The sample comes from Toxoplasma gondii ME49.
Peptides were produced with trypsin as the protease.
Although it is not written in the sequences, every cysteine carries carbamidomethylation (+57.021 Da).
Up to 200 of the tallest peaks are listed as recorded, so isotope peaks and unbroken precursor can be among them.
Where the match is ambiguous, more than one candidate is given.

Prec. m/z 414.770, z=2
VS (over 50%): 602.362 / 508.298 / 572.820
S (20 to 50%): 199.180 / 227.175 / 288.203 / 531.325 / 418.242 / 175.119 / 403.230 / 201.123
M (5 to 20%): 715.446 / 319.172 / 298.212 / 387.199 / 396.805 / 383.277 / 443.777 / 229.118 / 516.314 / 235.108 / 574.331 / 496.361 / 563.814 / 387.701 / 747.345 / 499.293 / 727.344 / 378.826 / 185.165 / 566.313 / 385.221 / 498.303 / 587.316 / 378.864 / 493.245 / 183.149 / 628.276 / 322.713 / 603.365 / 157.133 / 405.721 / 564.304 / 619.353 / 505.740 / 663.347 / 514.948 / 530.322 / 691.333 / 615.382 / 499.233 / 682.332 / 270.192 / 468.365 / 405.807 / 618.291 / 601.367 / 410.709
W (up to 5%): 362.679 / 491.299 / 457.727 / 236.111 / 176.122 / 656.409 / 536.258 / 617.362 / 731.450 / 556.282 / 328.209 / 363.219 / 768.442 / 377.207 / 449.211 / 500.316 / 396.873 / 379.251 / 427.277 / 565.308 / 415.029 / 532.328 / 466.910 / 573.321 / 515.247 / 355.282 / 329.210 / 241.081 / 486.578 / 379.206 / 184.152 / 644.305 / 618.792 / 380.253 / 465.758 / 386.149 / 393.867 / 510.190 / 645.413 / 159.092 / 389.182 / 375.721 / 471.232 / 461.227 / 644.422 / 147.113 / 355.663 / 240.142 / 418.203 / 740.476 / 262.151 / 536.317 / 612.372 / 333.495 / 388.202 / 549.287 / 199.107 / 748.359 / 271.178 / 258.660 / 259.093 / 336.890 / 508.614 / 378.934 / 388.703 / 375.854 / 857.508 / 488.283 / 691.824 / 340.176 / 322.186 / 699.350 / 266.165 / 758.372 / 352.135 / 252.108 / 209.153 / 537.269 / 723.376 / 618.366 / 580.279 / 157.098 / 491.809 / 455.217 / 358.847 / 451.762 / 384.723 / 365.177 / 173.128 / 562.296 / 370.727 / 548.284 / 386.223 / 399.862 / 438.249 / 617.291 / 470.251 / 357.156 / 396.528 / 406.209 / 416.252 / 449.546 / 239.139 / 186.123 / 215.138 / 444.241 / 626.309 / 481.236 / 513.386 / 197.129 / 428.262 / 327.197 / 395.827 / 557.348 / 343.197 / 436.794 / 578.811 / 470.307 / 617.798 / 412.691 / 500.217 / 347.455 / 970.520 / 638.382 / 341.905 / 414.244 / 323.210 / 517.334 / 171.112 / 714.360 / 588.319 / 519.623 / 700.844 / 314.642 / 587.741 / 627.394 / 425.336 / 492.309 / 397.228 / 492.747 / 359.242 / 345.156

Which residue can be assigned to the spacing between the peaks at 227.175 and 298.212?
A residue mass of 71.037, that of alanine (A), matches the observed gap of 71.037.

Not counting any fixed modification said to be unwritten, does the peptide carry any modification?
Negative.

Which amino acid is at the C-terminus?
R = arginine.

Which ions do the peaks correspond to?
175.119 (y1), 176.122 (y1 M+1), 199.180 (a2), 227.175 (b2), 262.151 (y2), 266.165 (y5^2), 298.212 (b3), 319.172 (y3), 418.242 (y4), 531.325 (y5), 532.328 (y5 M+1), 602.362 (y6), 603.365 (y6 M+1), 715.446 (y7)

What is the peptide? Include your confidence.
LLALVGSR
Conf.: 99%

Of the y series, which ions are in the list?
y1, y2, y3, y4, y5, y6 and y7.

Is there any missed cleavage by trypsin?
There are none.

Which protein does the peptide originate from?
18S rRNA biogenesis protein RCL1 protein (TGME49_232390, A0A125YMK5), residues 149 to 156.

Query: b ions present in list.
b2 and b3.